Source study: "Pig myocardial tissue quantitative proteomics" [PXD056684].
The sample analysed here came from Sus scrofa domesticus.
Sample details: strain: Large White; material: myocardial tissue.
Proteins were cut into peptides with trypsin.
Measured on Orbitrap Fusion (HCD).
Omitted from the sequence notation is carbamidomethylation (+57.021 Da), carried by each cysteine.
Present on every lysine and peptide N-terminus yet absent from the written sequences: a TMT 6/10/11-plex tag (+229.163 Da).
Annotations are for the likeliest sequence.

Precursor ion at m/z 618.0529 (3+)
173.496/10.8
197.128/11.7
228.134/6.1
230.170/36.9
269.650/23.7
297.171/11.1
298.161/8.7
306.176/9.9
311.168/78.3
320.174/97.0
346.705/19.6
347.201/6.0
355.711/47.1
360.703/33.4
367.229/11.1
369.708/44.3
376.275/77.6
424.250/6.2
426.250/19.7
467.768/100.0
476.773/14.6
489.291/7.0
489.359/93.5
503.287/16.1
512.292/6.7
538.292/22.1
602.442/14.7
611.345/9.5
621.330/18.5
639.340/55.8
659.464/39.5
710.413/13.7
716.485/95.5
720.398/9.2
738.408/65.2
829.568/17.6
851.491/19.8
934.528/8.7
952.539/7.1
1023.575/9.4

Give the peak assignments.
228.13  int LGG
230.17  whole tag
269.65  b3²⁺
311.17  b4-H2O²⁺
320.17  b4²⁺
360.70  b5-H2O²⁺
367.23  b1
369.71  b5²⁺
376.28  y1
424.25  b2
426.25  b6²⁺
467.77  b7-H2O²⁺
476.77  b7²⁺
489.36  y2
503.29  b8-H2O²⁺
512.29  b8²⁺
538.29  b3
602.44  y3
611.35  a4
621.33  b4-H2O
639.34  b4
659.46  y4
710.41  a5
716.49  y5
720.40  b5-H2O
738.41  b5
829.57  y6
851.49  b6
934.53  b7-H2O
952.54  b7
1023.58  b8

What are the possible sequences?
HGNTVLTALGGILK 0.99

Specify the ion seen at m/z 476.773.
The ion b7²⁺ accounts for m/z 476.773: the first 7 residues (HGNTVLT), charge 2+.